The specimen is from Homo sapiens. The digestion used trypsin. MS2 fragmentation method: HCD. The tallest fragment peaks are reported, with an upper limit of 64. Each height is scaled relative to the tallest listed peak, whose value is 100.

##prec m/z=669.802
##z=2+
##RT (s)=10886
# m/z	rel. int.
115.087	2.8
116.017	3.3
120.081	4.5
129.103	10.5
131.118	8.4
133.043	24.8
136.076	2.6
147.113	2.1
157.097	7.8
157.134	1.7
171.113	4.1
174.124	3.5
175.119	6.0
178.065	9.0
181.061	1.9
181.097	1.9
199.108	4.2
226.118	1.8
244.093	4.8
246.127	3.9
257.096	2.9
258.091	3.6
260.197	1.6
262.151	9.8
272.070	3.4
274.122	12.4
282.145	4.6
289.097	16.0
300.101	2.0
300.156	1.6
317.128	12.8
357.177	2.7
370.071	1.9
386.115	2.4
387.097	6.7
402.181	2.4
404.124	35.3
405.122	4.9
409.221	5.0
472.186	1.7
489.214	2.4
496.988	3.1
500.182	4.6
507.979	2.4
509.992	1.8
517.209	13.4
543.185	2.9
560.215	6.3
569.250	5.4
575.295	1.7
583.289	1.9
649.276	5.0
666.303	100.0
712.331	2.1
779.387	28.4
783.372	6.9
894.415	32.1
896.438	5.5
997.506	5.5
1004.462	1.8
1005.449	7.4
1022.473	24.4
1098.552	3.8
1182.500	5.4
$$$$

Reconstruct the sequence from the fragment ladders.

The precursor at m/z 669.802 with charge 2+ has a neutral mass of 1337.589 Da.

y fragments, read from the C-terminus, starting with one water and one proton (19.018):
y1 175.119: +156.101 = R
y2 262.151: +87.032 = S
y3 409.221: +147.070 = F
y4 569.250: +160.029 = C(+57.02)
y5 666.303: +97.053 = P
y6 779.387: +113.084 = L/I
y7 894.415: +115.028 = D
y8 1022.473: +128.058 = Q
y9 1182.500: +160.027 = C(+57.02)
Going from the last y ion to the whole peptide (MH+): 156.10 = a gap, perhaps R, or G + V

Take a proton (1.007) as the start and read the b series from the N-terminus:
b(n) 157.097: +156.090 = a gap, perhaps R, or G + V
b(n) 317.128: +160.031 = C(+57.02)
b(n) 560.215: +243.087 = a gap, perhaps D + Q, or E + N, or G + W

Combined: <156.090>C(+57.02)QDLPC(+57.02)FSR. These steps give only the mass of each gap. Any L could be I.

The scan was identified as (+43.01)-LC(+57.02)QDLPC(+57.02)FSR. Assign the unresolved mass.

156.090 = (+43.01)-L (calculated 156.090)
The whole peptide comes to 1337.586 Da, against 1337.589 measured.

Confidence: 0.99
Fragment annotation:
| m/z | ion |
|---|---|
| 120.081 | F immonium |
| 129.103 | a1 |
| 133.043 | C(cam) immonium |
| 157.097 | b1 |
| 175.119 | y1 |
| 244.093 | int. QD |
| 258.091 | int. PC(+57.02) |
| 262.151 | y2 |
| 289.097 | int. C(+57.02)Q |
| 317.128 | b2 |
| 357.177 | int. QDL |
| 404.124 | int. C(+57.02)QD |
| 409.221 | y3 |
| 517.209 | int. C(+57.02)QDL |
| 543.185 | b4-NH3 |
| 560.215 | b4 |
| 569.250 | y4 |
| 649.276 | y5-NH3 |
| 666.303 | y5 |
| 779.387 | y6 |
| 894.415 | y7 |
| 1004.462 | y8-H2O |
| 1005.449 | y8-NH3 |
| 1022.473 | y8 |
| 1182.500 | y9 |